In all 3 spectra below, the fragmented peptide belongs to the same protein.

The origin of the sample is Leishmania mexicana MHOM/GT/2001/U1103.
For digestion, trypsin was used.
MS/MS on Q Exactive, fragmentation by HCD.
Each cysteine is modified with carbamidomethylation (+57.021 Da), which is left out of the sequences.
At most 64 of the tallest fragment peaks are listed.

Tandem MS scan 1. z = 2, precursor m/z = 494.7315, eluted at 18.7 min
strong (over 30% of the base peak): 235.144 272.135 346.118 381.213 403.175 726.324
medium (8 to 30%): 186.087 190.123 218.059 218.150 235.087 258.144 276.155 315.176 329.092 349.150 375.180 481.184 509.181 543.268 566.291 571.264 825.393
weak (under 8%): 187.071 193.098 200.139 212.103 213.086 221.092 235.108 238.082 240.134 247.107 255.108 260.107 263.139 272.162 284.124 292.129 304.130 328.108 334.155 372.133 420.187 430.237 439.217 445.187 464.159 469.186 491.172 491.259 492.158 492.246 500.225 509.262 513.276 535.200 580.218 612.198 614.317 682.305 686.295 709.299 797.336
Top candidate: YVCGQYAK
Certainty: 99%
Fragment matches: [(200.139, "y2-H2O"), (218.150, "y2"), (235.144, "a2"), (263.139, "b2"), (346.118, "int. CGQ"), (349.150, "int. GQY"), (381.213, "y3"), (420.187, "int. GQYA"), (445.187, "int. VCGQ"), (491.259, "y4-H2O"), (492.246, "y4-NH3"), (509.181, "int. CGQY"), (566.291, "y5"), (709.299, "y6-NH3"), (726.324, "y6"), (825.393, "y7")]
Another precursor seems to contribute: RDMPADDGEGYEK, charge 3, m/z 494.88; its peaks: b2 272.135, y2 276.155, b3 403.175, y3 439.217, b4 500.225, b5 571.264, y6 682.305, b6 686.295, y7 797.336

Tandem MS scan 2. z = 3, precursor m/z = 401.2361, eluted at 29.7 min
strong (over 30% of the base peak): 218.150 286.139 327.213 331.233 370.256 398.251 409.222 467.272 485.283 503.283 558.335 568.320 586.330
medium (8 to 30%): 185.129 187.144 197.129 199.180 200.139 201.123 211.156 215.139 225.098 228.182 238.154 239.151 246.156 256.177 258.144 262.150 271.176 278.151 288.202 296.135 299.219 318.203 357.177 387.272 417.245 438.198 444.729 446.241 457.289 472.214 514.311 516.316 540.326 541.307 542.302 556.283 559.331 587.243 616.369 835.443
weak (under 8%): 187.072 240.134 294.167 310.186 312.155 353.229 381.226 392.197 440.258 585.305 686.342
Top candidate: RVAASTLGDIAK
Certainty: 99%
Fragment matches: [(185.129, "int. IA"), (187.144, "int. TL-CO"), (197.129, "int. TL-H2O"), (200.139, "y2-H2O"), (201.123, "y2-NH3"), (215.139, "int. TL"), (218.150, "y2"), (228.182, "a2"), (239.151, "b2-NH3"), (256.177, "b2"), (286.139, "int. LGD"), (299.219, "a3"), (310.186, "b3-NH3"), (327.213, "b3"), (331.233, "y3"), (357.177, "int. GDIA"), (370.256, "a4"), (381.226, "b4-NH3"), (398.251, "b4"), (457.289, "a5"), (467.272, "b5-H2O"), (485.283, "b5"), (503.283, "y5"), (558.335, "a6"), (568.320, "b6-H2O"), (586.330, "b6"), (616.369, "y6")]

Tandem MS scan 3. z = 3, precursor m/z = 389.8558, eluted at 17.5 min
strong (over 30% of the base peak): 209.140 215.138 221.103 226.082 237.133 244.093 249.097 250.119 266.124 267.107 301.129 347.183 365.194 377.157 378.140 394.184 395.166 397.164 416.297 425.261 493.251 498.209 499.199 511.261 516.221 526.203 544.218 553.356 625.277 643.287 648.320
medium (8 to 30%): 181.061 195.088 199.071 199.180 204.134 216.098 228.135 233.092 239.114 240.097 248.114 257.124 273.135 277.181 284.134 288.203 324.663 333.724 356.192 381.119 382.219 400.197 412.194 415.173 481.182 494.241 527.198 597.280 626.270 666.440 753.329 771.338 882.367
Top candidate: IENYHVQQH
Certainty: 99%
Fragment matches: [(215.138, "a2"), (266.124, "y2-H2O"), (267.107, "y2-NH3"), (284.134, "y2"), (324.663, "y5++"), (394.184, "y3-H2O"), (395.166, "y3-NH3"), (412.194, "y3"), (493.251, "y4-H2O"), (511.261, "y4"), (648.320, "y5")]

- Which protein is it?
  Sperm-associated antigen 6 (LMXM_20_1400, E9AUS9).

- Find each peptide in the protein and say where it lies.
  RVAASTLGDIAK (185-196), YVCGQYAK (432-439), IENYHVQQH (502-510).

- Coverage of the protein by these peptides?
  6%, that is 29 of 510 residues.